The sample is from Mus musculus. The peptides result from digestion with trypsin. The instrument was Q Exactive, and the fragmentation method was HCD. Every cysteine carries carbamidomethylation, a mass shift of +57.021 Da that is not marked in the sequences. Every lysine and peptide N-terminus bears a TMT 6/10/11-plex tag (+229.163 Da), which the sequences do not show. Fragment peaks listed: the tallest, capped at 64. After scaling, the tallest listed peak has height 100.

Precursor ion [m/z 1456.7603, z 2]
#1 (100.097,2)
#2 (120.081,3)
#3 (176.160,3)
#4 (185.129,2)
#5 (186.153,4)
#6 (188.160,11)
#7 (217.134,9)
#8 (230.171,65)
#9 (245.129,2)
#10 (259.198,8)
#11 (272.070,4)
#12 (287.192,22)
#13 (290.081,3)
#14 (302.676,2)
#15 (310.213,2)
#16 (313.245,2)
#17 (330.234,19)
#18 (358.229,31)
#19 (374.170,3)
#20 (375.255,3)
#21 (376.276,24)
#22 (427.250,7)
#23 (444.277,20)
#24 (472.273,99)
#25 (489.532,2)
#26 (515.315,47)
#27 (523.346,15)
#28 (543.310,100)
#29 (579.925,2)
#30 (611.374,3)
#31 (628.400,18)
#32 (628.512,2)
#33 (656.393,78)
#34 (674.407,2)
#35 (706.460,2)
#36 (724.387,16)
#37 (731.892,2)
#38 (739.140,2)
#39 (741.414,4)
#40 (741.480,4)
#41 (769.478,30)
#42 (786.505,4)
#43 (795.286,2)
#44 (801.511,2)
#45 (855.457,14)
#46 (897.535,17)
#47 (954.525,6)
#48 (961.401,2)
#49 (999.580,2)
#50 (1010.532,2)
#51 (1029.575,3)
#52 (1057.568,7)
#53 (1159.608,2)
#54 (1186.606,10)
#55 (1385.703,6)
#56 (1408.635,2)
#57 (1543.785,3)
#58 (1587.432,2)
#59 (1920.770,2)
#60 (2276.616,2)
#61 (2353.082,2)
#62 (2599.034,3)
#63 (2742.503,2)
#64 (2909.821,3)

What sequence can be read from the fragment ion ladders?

The neutral mass calculated from the precursor m/z 1456.7603 and charge 2+ is 2911.506 Da.

y series, C-terminal residue first, counted from water plus a proton (19.018):
y1 376.276: +357.258 = K(+229.16)
y2 523.346: +147.070 = F
y? 741.414: +218.068 = a mass that would fit A + M(+15.99), or M + S
y? 855.457: +114.043 = N
y? 954.525: +99.068 = V
Last y ion to MH+: 1957.99 = a gap of unknown composition

b series, N-terminal residue first, counted from a proton (1.007):
b1 287.192: +286.185 = G with the terminal +229.16
b2 358.229: +71.037 = A
b3 472.273: +114.044 = N
b4 543.310: +71.037 = A
b5 656.393: +113.083 = L/I
b6 769.478: +113.085 = L/I
b7 897.535: +128.057 = Q
b8 1057.568: +160.033 = C(+57.02)
b9 1186.606: +129.038 = E

Given the precursor mass, the b ion at 1186.606 and the y ion at 954.525 break bonds that are 772.39 apart: a gap of unknown composition

Putting the steps together: GANALLQCE<772.39>VN<218.068>FK. This is not a full sequence. L stands for leucine or isoleucine, which have the same mass.

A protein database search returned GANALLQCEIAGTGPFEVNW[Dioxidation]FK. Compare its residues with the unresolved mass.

772.39 = IAGTGPFE (calculated 772.376)
218.068 = W[Dioxidation] (calculated 218.069)
Whole peptide: calculated 2911.494 Da, measured 2911.506.

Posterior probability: 0.90
Peak identities:
376.276: y1
523.346: y2
741.414: y3
855.457: y4
954.525: y5
287.192: b1
358.229: b2
472.273: b3
543.310: b4
656.393: b5
769.478: b6
897.535: b7
1057.568: b8
1186.606: b9
724.387: y3-NH3
259.198: a1
330.234: a2
444.277: a3
515.315: a4
628.400: a5
741.480: a6
1029.575: a8
185.129: internal AL
217.134: internal PF-CO
245.129: internal PF
272.070: internal CE-H2O
290.081: internal CE
374.170: internal PFE
120.081: immonium F
230.171: cleaved tag